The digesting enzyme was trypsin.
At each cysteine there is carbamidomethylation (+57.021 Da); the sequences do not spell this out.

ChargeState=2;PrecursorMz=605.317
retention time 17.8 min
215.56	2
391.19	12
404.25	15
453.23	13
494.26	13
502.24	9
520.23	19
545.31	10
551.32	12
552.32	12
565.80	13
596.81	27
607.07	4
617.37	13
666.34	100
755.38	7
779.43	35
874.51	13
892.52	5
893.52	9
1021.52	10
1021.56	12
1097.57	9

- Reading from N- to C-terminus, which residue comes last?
  That is lysine (K).

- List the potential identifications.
  TSELIDFKEK
Est. probability: 0.99
Also possible: none in contention

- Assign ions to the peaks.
  y3 at 404.25, y4 at 551.32, parent-NH3^2 at 596.81, y5 at 666.34, y6 at 779.43, y7-H2O at 874.51, y7 at 892.52, y8 at 1021.56

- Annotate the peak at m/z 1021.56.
  Assignment for m/z 1021.56: y8, i.e. the last 8 residues (ELIDFKEK), charge 1+.

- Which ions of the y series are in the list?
  y3, y4, y5, y6, y7 and y8.